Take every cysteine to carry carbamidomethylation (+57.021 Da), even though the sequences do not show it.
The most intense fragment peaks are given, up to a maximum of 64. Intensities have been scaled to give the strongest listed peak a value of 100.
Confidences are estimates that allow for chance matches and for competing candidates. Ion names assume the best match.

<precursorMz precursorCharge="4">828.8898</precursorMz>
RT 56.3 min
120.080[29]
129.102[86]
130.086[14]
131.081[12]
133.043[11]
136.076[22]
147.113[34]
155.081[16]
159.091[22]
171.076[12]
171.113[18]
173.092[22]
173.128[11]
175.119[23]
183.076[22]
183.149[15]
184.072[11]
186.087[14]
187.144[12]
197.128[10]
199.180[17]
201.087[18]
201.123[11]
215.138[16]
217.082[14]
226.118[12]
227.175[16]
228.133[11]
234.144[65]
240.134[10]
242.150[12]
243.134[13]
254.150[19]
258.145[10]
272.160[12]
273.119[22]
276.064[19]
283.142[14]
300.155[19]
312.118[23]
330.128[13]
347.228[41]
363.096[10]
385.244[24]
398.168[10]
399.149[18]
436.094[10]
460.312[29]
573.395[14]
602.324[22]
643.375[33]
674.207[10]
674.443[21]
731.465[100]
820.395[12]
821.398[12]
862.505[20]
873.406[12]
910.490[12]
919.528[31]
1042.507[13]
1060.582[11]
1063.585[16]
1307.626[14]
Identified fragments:
147.113	y1 +K
234.144	y2 +S
347.228	y3 +L
460.312	y4 +L
573.395	y5 +L
674.443	y6 +T
731.465	y7 +G
862.505	y8 +M
919.528	y9 +G
1063.585	y11 +GS
201.087	b2 +EA
330.128	b3 +E
129.102	y1-H2O
130.086	y1-NH3
602.324	y13-H2O^2
183.076	b2-H2O
312.118	b3-H2O
399.149	b4-H2O
674.207	b6-H2O
173.092	a2
171.113	internal-LG
173.128	internal-SL-CO
186.087	internal-QG
187.144	internal-LT-CO
197.128	internal-LT-H2O
199.180	internal-LL-CO
201.123	internal-SL
215.138	internal-LT
217.082	internal-ES
227.175	internal-LL
228.133	internal-LGG
240.134	internal-SLG-H2O
242.150	internal-LQ
254.150	internal-GTL-H2O
258.145	internal-SLG
272.160	internal-GTL
273.119	internal-GGGT
276.064	internal-CD
363.096	internal-SCD
385.244	internal-GTLL
436.094	internal-CDC
120.080	imm F
133.043	imm C(cam)
Proposed sequence: EAESCDCLQGFQLTHSLGGGTGSGMGTLLLSK as its M+1 isotope (likely)

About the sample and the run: Sample origin: Homo sapiens. Sample conditions: clinical group: histologically normal; time: fetal; material: testis; extract: basic reversed-phase peptide fractionation; method: basic reversed-phase fractionation, LTQ Orbitrap Elite; fraction: 26. For digestion, trypsin was used. Precursor fragmentation: HCD.